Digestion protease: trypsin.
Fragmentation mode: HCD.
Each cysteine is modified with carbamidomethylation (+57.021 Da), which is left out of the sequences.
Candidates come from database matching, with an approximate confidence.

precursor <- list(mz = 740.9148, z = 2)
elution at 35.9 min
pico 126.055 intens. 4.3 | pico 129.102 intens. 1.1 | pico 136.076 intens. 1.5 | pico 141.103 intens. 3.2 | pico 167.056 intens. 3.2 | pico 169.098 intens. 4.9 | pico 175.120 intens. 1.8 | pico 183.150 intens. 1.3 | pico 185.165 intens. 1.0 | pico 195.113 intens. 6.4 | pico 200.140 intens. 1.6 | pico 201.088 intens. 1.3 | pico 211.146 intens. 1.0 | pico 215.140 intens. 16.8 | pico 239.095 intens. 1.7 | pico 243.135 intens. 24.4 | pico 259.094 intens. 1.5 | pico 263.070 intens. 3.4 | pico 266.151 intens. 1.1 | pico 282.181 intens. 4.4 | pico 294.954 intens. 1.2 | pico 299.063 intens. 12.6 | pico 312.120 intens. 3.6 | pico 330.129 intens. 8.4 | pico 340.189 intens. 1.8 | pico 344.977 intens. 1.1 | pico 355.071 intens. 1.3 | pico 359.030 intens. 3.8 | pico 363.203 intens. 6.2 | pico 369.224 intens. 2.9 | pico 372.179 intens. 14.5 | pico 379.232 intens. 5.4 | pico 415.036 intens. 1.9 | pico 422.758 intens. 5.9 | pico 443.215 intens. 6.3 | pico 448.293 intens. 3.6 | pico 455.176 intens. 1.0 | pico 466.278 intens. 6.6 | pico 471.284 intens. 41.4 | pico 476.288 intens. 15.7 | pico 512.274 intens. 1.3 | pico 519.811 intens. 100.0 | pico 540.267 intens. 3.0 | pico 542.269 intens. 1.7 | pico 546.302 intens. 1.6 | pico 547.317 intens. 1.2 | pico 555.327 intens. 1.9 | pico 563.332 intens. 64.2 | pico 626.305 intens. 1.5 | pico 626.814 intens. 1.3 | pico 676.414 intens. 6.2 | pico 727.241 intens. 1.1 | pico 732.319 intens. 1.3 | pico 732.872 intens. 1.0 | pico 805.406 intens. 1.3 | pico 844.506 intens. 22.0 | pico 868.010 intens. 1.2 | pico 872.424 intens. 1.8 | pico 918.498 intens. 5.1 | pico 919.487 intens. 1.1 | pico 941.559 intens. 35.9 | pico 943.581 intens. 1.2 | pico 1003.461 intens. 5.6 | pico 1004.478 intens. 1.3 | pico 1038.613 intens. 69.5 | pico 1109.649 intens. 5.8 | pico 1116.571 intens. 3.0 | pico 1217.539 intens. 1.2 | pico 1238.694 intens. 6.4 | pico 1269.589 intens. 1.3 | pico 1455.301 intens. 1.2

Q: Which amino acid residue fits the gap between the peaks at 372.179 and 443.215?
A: The gap amounts to 71.036; the matching residue is alanine (A) at residue mass 71.037.

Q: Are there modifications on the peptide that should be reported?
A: Nope.

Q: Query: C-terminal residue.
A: R, that is, arginine.

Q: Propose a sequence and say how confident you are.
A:
* LEEAPPPALPPPPR (confident, 99%)

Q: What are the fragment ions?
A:
141.103  int AP-CO
169.098  int AP
175.120  y1
183.150  int LP-CO
195.113  int PP
201.088  int EA
211.146  int LP
215.140  a2
243.135  b2
259.094  int EE
266.151  int APP
282.181  int PAL
312.120  int EEA-H2O
330.129  int EEA
363.203  int APPP
369.224  y3
372.179  b3
379.232  int PPAL
422.758  y8²⁺
443.215  b4
466.278  y4
471.284  y9²⁺
476.288  int PPPAL
512.274  a5
519.811  y10²⁺
540.267  b5
546.302  y5-NH3
555.327  y11²⁺
563.332  y5
676.414  y6
805.406  b8
844.506  y8
918.498  b9
941.559  y9
1038.613  y10
1109.649  y11
1238.694  y12

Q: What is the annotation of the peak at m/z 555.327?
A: Peak at m/z 555.327, assigned y11²⁺: the last 11 residues (APPPALPPPPR), charge 2+.

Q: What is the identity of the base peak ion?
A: At m/z 519.811 the ion is y10²⁺, which denotes the last 10 residues (PPPALPPPPR), charge 2+.

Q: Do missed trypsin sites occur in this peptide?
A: Zero.